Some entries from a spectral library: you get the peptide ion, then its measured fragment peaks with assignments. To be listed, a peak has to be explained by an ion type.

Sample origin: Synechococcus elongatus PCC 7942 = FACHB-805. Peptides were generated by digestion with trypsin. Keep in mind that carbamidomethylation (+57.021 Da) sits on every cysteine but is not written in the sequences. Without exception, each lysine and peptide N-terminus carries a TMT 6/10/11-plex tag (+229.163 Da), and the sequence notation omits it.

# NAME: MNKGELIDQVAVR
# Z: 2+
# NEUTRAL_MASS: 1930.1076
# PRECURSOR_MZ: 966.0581
mass | relative abundance | annotation
175.119 | 57 | y1
230.170 | 85 | intact tag
361.210 | 12 | b1
566.333 | 10 | b6++
566.834 | 12 | b6++ isotope
572.351 | 100 | y5
680.388 | 27 | b8++
680.890 | 29 | b8++ isotope
744.419 | 16 | b9++
793.954 | 10 | b10++
957.556 | 11 | precursor-NH3++
958.054 | 16 | precursor-NH3++ isotope
1018.577 | 17 | b5
1359.775 | 27 | b8
1360.775 | 38 | b8 isotope
END
Confidence: 0.99

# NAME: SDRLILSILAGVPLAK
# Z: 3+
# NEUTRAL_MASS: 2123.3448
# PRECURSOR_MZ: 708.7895
mass | relative abundance | annotation
183.149 | 22 | internal PL-CO
211.144 | 10 | internal PL
230.170 | 41 | intact tag
329.228 | 11 | y4++
376.276 | 34 | y1
432.229 | 5 | b2
447.313 | 54 | y2
498.806 | 5 | b7-H2O++
507.811 | 25 | b7++
555.349 | 5 | b8-H2O++
560.397 | 28 | y3
564.354 | 28 | b8++
620.895 | 34 | b9++
656.414 | 23 | b10++
657.450 | 100 | y4
684.389 | 5 | b4-NH3
684.925 | 44 | b11++
797.471 | 6 | b5-NH3
813.540 | 6 | y6
884.578 | 5 | y7
1014.614 | 10 | b7
1099.704 | 7 | a8
1127.701 | 8 | b8
1340.847 | 7 | a11
1368.843 | 18 | b11
1439.916 | 24 | a12
1467.910 | 5 | b12
END
Confidence: 0.99

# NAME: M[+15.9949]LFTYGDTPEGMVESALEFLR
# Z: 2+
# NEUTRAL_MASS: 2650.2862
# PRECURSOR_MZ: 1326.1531
mass | relative abundance | annotation
120.081 | 15 | immonium F
136.076 | 19 | immonium Y
175.119 | 36 | y1
230.170 | 100 | intact tag
284.124 | 13 | internal PEG
377.206 | 23 | b1
426.292 | 44 | b2-CH4SO
435.272 | 19 | y3
490.289 | 12 | b2
573.360 | 34 | b3-CH4SO
637.358 | 10 | b3
674.408 | 35 | b4-CH4SO
835.467 | 27 | y7
837.471 | 16 | b5-CH4SO
894.493 | 11 | b6-CH4SO
1009.520 | 53 | b7-CH4SO
1110.568 | 20 | b8-CH4SO
1174.568 | 9 | b8
1251.642 | 32 | y11
1294.153 | 72 | precursor-CH4SO++
1336.662 | 9 | b10-CH4SO
1477.737 | 59 | y13
1578.786 | 77 | y14
1693.812 | 9 | y15
1750.833 | 33 | y16
1913.897 | 28 | y17
2014.946 | 23 | y18
2162.012 | 16 | y19
2275.099 | 10 | y20
END
Confidence: 0.99